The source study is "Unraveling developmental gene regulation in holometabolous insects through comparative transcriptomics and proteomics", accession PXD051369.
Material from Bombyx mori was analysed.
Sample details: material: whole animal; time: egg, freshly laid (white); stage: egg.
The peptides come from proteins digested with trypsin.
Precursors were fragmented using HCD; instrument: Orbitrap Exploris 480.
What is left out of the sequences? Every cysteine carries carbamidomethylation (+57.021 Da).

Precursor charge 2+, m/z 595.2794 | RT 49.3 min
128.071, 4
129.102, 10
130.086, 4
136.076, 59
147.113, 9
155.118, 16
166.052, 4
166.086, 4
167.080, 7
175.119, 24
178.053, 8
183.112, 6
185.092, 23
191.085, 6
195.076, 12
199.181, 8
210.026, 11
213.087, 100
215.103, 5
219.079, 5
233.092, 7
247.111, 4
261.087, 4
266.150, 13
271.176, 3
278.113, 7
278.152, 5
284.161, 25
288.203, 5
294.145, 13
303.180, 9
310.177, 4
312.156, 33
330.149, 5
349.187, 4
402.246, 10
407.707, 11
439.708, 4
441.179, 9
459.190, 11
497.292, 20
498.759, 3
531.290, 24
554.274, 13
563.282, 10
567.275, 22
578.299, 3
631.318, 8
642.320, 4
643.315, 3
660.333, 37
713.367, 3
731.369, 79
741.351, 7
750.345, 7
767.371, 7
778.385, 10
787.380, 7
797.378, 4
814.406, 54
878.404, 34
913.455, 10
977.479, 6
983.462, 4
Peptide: [+26.0157]-EGVM[+15.9949]AEENLR
Match confidence: 0.75
Other contenders: none
Observed mass: 1188.544 Da
Assigned peaks:
128.071, 4 a1
129.102, 10 unknown
130.086, 4 unknown
136.076, 59 unknown
147.113, 9 unknown
155.118, 16 unknown
166.052, 4 unknown
166.086, 4 unknown
167.080, 7 unknown
175.119, 24 y1
178.053, 8 unknown
183.112, 6 unknown
185.092, 23 a2
191.085, 6 int. M[+15.9949]A-CO
195.076, 12 b2-H2O
199.181, 8 unknown
210.026, 11 unknown
213.087, 100 b2
215.103, 5 unknown
219.079, 5 int. M[+15.9949]A
233.092, 7 unknown
247.111, 4 int. VM[+15.9949]
261.087, 4 unknown
266.150, 13 unknown
271.176, 3 y2-NH3
278.113, 7 unknown
278.152, 5 unknown
284.161, 25 a3
288.203, 5 y2
294.145, 13 b3-H2O
303.180, 9 unknown
310.177, 4 unknown
312.156, 33 b3
330.149, 5 unknown
349.187, 4 unknown
402.246, 10 y3
407.707, 11 y7-CH4SO^2
439.708, 4 y7^2
441.179, 9 b4-H2O
459.190, 11 b4
497.292, 20 unknown
498.759, 3 unknown
531.290, 24 y4
554.274, 13 unknown
563.282, 10 p-CH4SO^2
567.275, 22 unknown
578.299, 3 unknown
631.318, 8 unknown
642.320, 4 y5-H2O
643.315, 3 unknown
660.333, 37 y5
713.367, 3 unknown
731.369, 79 y6
741.351, 7 unknown
750.345, 7 unknown
767.371, 7 unknown
778.385, 10 unknown
787.380, 7 unknown
797.378, 4 unknown
814.406, 54 y7-CH4SO
878.404, 34 y7
913.455, 10 unknown
977.479, 6 y8
983.462, 4 unknown